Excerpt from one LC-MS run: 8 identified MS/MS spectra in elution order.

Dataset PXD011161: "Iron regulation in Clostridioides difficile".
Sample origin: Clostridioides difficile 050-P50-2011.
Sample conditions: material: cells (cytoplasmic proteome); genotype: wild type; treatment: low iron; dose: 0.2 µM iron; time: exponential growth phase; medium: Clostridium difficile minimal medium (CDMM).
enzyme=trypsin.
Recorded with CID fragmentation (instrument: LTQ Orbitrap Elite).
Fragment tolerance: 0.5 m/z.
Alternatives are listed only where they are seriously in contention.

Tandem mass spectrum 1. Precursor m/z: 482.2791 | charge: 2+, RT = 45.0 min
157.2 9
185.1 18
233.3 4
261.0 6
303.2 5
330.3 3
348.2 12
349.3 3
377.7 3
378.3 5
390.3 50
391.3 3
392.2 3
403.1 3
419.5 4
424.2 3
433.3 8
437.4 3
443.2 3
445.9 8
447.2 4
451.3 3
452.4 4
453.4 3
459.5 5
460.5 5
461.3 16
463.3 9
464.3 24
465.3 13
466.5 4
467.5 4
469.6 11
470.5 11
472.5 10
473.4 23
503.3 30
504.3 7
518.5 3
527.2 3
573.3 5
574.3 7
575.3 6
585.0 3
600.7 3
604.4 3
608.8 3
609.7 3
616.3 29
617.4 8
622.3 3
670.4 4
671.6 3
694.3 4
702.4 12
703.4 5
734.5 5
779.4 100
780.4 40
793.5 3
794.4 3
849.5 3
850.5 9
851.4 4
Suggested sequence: LAYILNEK (secure, 99%)
Error: -0.0 ppm; Explained intensity: 62%
Matched peaks:
157.2 9 a2
185.1 18 b2
233.3 4 ?
261.0 6 ?
303.2 5 ?
330.3 3 b3-H2O
348.2 12 b3
349.3 3 ?
377.7 3 ?
378.3 5 ?
390.3 50 y3
391.3 3 y3 M+1
392.2 3 ?
403.1 3 ?
419.5 4 ?
424.2 3 ?
433.3 8 a4
437.4 3 ?
443.2 3 b4-H2O
445.9 8 ?
447.2 4 ?
451.3 3 ?
452.4 4 ?
453.4 3 ?
459.5 5 ?
460.5 5 ?
461.3 16 b4
463.3 9 ?
464.3 24 ?
465.3 13 ?
466.5 4 ?
467.5 4 ?
469.6 11 ?
470.5 11 ?
472.5 10 ?
473.4 23 precursor-H2O 2+
503.3 30 y4
504.3 7 y4 M+1
518.5 3 ?
527.2 3 ?
573.3 5 ?
574.3 7 b5
575.3 6 ?
585.0 3 ?
600.7 3 ?
604.4 3 ?
608.8 3 ?
609.7 3 ?
616.3 29 y5
617.4 8 y5 M+1
622.3 3 ?
670.4 4 b6-H2O
671.6 3 ?
694.3 4 ?
702.4 12 ?
703.4 5 ?
734.5 5 ?
779.4 100 y6
780.4 40 y6 M+1
793.5 3 ?
794.4 3 ?
849.5 3 ?
850.5 9 y7
851.4 4 y7 M+1

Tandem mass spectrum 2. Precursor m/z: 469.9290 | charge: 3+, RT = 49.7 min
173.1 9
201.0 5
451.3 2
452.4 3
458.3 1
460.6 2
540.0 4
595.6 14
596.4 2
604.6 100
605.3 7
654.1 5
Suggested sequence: TVEEGLVEIYKK (probable, 90%)
Error: -0.4 ppm; Explained intensity: 89%; From protein: DNA-directed RNA polymerase subunit beta (rpoB, Q18CF1); Position in protein: 227-238
Matched peaks:
173.1 9 a2
201.0 5 b2
451.3 2 ?
452.4 3 ?
458.3 1 ?
460.6 2 ?
540.0 4 y9 2+
595.6 14 y10-H2O 2+
596.4 2 ?
604.6 100 y10 2+
605.3 7 ?
654.1 5 y11 2+

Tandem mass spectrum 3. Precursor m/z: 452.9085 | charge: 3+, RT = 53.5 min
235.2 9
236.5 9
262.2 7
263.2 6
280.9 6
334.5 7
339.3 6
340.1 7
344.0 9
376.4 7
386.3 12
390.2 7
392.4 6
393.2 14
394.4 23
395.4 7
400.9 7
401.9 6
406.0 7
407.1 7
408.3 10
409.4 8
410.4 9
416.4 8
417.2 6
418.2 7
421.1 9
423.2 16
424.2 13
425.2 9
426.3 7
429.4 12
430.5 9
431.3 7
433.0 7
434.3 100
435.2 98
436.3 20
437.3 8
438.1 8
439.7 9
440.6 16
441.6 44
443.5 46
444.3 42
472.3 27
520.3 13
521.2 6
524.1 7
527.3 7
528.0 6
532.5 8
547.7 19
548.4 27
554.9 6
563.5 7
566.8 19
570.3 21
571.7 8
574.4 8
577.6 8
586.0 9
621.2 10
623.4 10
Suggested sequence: VDEILSNNPLSR (probable, 90%)
Error: -0.6 ppm; Explained intensity: 29%; From protein: Chromosome partition protein Smc (smc, A0AB74R098); Position in protein: 146-157
Matched peaks:
235.2 9 ?
236.5 9 ?
262.2 7 y2
263.2 6 ?
280.9 6 ?
334.5 7 ?
339.3 6 ?
340.1 7 ?
344.0 9 b3
376.4 7 ?
386.3 12 b7 2+
390.2 7 ?
392.4 6 ?
393.2 14 ?
394.4 23 y7 2+
395.4 7 ?
400.9 7 ?
401.9 6 ?
406.0 7 ?
407.1 7 ?
408.3 10 ?
409.4 8 ?
410.4 9 ?
416.4 8 ?
417.2 6 ?
418.2 7 ?
421.1 9 ?
423.2 16 ?
424.2 13 ?
425.2 9 ?
426.3 7 ?
429.4 12 ?
430.5 9 ?
431.3 7 ?
433.0 7 ?
434.3 100 b8-H2O 2+
435.2 98 ?
436.3 20 ?
437.3 8 ?
438.1 8 ?
439.7 9 ?
440.6 16 ?
441.6 44 ?
443.5 46 b8 2+
444.3 42 ?
472.3 27 y4
520.3 13 ?
521.2 6 ?
524.1 7 ?
527.3 7 ?
528.0 6 ?
532.5 8 ?
547.7 19 ?
548.4 27 b10 2+
554.9 6 ?
563.5 7 ?
566.8 19 ?
570.3 21 b5
571.7 8 ?
574.4 8 ?
577.6 8 ?
586.0 9 ?
621.2 10 ?
623.4 10 ?

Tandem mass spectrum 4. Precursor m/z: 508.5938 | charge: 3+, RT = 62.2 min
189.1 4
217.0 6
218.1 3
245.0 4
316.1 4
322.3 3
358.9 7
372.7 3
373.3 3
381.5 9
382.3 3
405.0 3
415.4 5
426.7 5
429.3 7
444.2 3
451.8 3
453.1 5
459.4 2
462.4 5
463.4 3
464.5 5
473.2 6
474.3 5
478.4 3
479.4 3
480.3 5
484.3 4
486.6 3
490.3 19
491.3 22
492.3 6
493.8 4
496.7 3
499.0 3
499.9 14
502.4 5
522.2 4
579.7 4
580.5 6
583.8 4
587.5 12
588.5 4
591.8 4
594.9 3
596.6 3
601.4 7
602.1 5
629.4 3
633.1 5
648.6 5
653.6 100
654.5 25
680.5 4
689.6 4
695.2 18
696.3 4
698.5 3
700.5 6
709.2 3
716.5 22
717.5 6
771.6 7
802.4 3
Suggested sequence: FVM[Oxidation]EDGLDVEIIK (probable, 90%)
Error: +0.4 ppm; Explained intensity: 14%; From protein: Isoleucine--tRNA ligase (ileS, A0A9X8WQD8); Position in protein: 359-371
Matched peaks:
189.1 4 ?
217.0 6 ?
218.1 3 ?
245.0 4 ?
316.1 4 ?
322.3 3 ?
358.9 7 ?
372.7 3 ?
373.3 3 y3
381.5 9 ?
382.3 3 ?
405.0 3 ?
415.4 5 ?
426.7 5 ?
429.3 7 ?
444.2 3 ?
451.8 3 ?
453.1 5 ?
459.4 2 ?
462.4 5 ?
463.4 3 ?
464.5 5 ?
473.2 6 ?
474.3 5 ?
478.4 3 ?
479.4 3 ?
480.3 5 ?
484.3 4 ?
486.6 3 ?
490.3 19 ?
491.3 22 ?
492.3 6 ?
493.8 4 ?
496.7 3 ?
499.0 3 ?
499.9 14 ?
502.4 5 y4
522.2 4 ?
579.7 4 ?
580.5 6 ?
583.8 4 ?
587.5 12 ?
588.5 4 ?
591.8 4 ?
594.9 3 ?
596.6 3 ?
601.4 7 y5
602.1 5 ?
629.4 3 ?
633.1 5 ?
648.6 5 ?
653.6 100 ?
654.5 25 ?
680.5 4 ?
689.6 4 ?
695.2 18 b6
696.3 4 b6 M+1
698.5 3 ?
700.5 6 ?
709.2 3 ?
716.5 22 y6
717.5 6 y6 M+1
771.6 7 ?
802.4 3 ?

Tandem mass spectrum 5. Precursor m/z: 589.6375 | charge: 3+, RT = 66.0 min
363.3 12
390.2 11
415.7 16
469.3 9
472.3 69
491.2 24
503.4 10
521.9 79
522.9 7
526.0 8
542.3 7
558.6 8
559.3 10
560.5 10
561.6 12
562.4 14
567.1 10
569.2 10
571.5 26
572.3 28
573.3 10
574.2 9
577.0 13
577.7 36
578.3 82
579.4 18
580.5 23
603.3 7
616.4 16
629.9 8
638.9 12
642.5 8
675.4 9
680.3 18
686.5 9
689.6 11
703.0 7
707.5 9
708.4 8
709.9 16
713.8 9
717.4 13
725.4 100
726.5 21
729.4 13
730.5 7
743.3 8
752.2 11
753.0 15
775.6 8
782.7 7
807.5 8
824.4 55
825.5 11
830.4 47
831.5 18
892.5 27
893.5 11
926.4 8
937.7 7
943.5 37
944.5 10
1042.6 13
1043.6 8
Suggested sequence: IDQM[Oxidation]VNILVFSTDQK (secure, 99%)
Error: -0.8 ppm; Explained intensity: 60%
Matched peaks:
363.3 12 y6 2+
390.2 11 y3
415.7 16 b7 2+
469.3 9 y8 2+
472.3 69 b8 2+
491.2 24 y4
503.4 10 ?
521.9 79 b9 2+
522.9 7 ?
526.0 8 y9 2+
542.3 7 ?
558.6 8 ?
559.3 10 ?
560.5 10 ?
561.6 12 ?
562.4 14 ?
567.1 10 ?
569.2 10 ?
571.5 26 ?
572.3 28 ?
573.3 10 ?
574.2 9 ?
577.0 13 ?
577.7 36 ?
578.3 82 y5
579.4 18 y5 M+1
580.5 23 ?
603.3 7 b5
616.4 16 ?
629.9 8 b11-H2O 2+
638.9 12 b11 2+
642.5 8 ?
675.4 9 ?
680.3 18 ?
686.5 9 ?
689.6 11 b12 2+
703.0 7 ?
707.5 9 ?
708.4 8 ?
709.9 16 ?
713.8 9 ?
717.4 13 b6
725.4 100 y6
726.5 21 y6 M+1
729.4 13 ?
730.5 7 ?
743.3 8 ?
752.2 11 ?
753.0 15 ?
775.6 8 ?
782.7 7 ?
807.5 8 ?
824.4 55 y7
825.5 11 y7 M+1
830.4 47 b7
831.5 18 b7 M+1
892.5 27 ?
893.5 11 ?
926.4 8 ?
937.7 7 y8
943.5 37 b8
944.5 10 b8 M+1
1042.6 13 b9
1043.6 8 b9 M+1

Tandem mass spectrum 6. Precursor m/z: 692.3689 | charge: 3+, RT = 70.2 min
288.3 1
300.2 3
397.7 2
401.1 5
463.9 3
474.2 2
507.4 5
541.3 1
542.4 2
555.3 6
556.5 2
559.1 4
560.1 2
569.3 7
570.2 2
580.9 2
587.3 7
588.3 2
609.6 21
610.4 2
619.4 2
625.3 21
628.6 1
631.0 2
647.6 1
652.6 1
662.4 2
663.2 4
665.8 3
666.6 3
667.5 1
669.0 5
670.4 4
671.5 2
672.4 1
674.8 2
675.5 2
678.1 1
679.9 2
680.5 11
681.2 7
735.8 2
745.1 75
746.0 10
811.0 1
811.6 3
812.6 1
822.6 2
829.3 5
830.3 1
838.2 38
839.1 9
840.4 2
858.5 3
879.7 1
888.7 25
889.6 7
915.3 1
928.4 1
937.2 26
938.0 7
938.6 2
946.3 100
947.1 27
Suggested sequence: ALDTWTGLGFSDQKPGIIR (secure, 99%)
Error: +0.1 ppm; Explained intensity: 69%
Matched peaks:
288.3 1 ?
300.2 3 b3
397.7 2 ?
401.1 5 ?
463.9 3 ?
474.2 2 ?
507.4 5 y9 2+
541.3 1 ?
542.4 2 ?
555.3 6 y5
556.5 2 y5 M+1
559.1 4 ?
560.1 2 ?
569.3 7 b5-H2O
570.2 2 b5-H2O M+1
580.9 2 y10 2+
587.3 7 b5
588.3 2 b5 M+1
609.6 21 y11 2+
610.4 2 ?
619.4 2 ?
625.3 21 y17-H2O 3+ or y17-NH3 3+
628.6 1 ?
631.0 2 ?
647.6 1 ?
652.6 1 ?
662.4 2 ?
663.2 4 ?
665.8 3 y12 2+
666.6 3 ?
667.5 1 ?
669.0 5 ?
670.4 4 ?
671.5 2 ?
672.4 1 ?
674.8 2 ?
675.5 2 ?
678.1 1 ?
679.9 2 ?
680.5 11 ?
681.2 7 ?
735.8 2 ?
745.1 75 y14 2+
746.0 10 ?
811.0 1 ?
811.6 3 y7
812.6 1 y7 M+1
822.6 2 ?
829.3 5 ?
830.3 1 ?
838.2 38 y15 2+ or b16 2+
839.1 9 ?
840.4 2 ?
858.5 3 b8
879.7 1 ?
888.7 25 y16 2+
889.6 7 ?
915.3 1 ?
928.4 1 ?
937.2 26 y17-H2O 2+ or y17-NH3 2+
938.0 7 ?
938.6 2 ?
946.3 100 y17 2+
947.1 27 ?

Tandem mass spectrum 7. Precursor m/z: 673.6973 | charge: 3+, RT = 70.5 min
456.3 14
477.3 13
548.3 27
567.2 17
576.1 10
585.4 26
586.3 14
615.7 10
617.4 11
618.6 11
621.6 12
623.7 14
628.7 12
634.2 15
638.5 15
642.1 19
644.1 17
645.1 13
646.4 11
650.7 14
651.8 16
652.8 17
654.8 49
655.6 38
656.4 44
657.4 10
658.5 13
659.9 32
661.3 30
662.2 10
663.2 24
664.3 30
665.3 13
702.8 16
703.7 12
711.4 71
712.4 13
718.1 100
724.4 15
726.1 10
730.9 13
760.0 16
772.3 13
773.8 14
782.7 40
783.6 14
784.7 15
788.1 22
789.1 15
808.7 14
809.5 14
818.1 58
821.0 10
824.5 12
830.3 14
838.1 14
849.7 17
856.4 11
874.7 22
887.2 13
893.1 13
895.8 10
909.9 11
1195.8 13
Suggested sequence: GTLIAEPTGLGANIYASVSGK (probable, 90%)
Error: +0.8 ppm; Explained intensity: 40%; From protein: Electron transfer protein (prdC, A0AAX3H034); Position in protein: 30-50
Matched peaks:
456.3 14 b5
477.3 13 y5 or b10 2+
548.3 27 y6
567.2 17 ?
576.1 10 ?
585.4 26 b6
586.3 14 ?
615.7 10 ?
617.4 11 ?
618.6 11 ?
621.6 12 ?
623.7 14 ?
628.7 12 ?
634.2 15 ?
638.5 15 ?
642.1 19 ?
644.1 17 ?
645.1 13 ?
646.4 11 ?
650.7 14 ?
651.8 16 ?
652.8 17 ?
654.8 49 b14 2+
655.6 38 ?
656.4 44 ?
657.4 10 ?
658.5 13 ?
659.9 32 ?
661.3 30 ?
662.2 10 ?
663.2 24 ?
664.3 30 b7-H2O
665.3 13 b7-H2O M+1
702.8 16 ?
703.7 12 ?
711.4 71 y7
712.4 13 y7 M+1
718.1 100 y15 2+
724.4 15 ?
726.1 10 ?
730.9 13 ?
760.0 16 ?
772.3 13 ?
773.8 14 ?
782.7 40 y16 2+
783.6 14 ?
784.7 15 ?
788.1 22 ?
789.1 15 ?
808.7 14 ?
809.5 14 ?
818.1 58 y17 2+
821.0 10 ?
824.5 12 y8
830.3 14 ?
838.1 14 ?
849.7 17 ?
856.4 11 ?
874.7 22 y18 2+
887.2 13 ?
893.1 13 ?
895.8 10 ?
909.9 11 ?
1195.8 13 b13

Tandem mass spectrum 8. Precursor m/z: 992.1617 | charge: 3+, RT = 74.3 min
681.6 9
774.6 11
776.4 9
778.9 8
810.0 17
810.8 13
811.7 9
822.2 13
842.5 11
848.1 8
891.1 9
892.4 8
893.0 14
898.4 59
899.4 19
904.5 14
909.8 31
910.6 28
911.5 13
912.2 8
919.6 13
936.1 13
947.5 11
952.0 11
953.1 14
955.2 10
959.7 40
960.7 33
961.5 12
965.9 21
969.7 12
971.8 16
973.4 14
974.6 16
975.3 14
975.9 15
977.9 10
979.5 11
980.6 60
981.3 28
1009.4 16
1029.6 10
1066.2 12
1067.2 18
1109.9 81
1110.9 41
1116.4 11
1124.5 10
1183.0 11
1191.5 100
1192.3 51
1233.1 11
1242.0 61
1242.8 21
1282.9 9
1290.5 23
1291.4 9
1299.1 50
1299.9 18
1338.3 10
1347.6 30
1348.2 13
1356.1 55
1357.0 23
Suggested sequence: TYNNTYSNVVTVAGEDRIETAIELSSK (secure, 99%)
Error: +2.2 ppm; Explained intensity: 33%; From protein: Precursor of the S-layer proteins (slpA, Q183M8); Position in protein: 378-404
Matched peaks:
681.6 9 ?
774.6 11 y14 2+
776.4 9 ?
778.9 8 ?
810.0 17 y15 2+
810.8 13 ?
811.7 9 ?
822.2 13 ?
842.5 11 ?
848.1 8 ?
891.1 9 ?
892.4 8 ?
893.0 14 ?
898.4 59 ?
899.4 19 ?
904.5 14 ?
909.8 31 y17 2+
910.6 28 ?
911.5 13 ?
912.2 8 ?
919.6 13 ?
936.1 13 ?
947.5 11 ?
952.0 11 ?
953.1 14 ?
955.2 10 ?
959.7 40 y18 2+
960.7 33 ?
961.5 12 ?
965.9 21 ?
969.7 12 ?
971.8 16 ?
973.4 14 ?
974.6 16 ?
975.3 14 ?
975.9 15 ?
977.9 10 ?
979.5 11 ?
980.6 60 ?
981.3 28 ?
1009.4 16 ?
1029.6 10 ?
1066.2 12 y20 2+
1067.2 18 ?
1109.9 81 y21 2+
1110.9 41 ?
1116.4 11 ?
1124.5 10 ?
1183.0 11 ?
1191.5 100 y22 2+
1192.3 51 ?
1233.1 11 ?
1242.0 61 y23 2+
1242.8 21 ?
1282.9 9 ?
1290.5 23 ?
1291.4 9 ?
1299.1 50 y24 2+
1299.9 18 ?
1338.3 10 ?
1347.6 30 ?
1348.2 13 ?
1356.1 55 y25 2+
1357.0 23 ?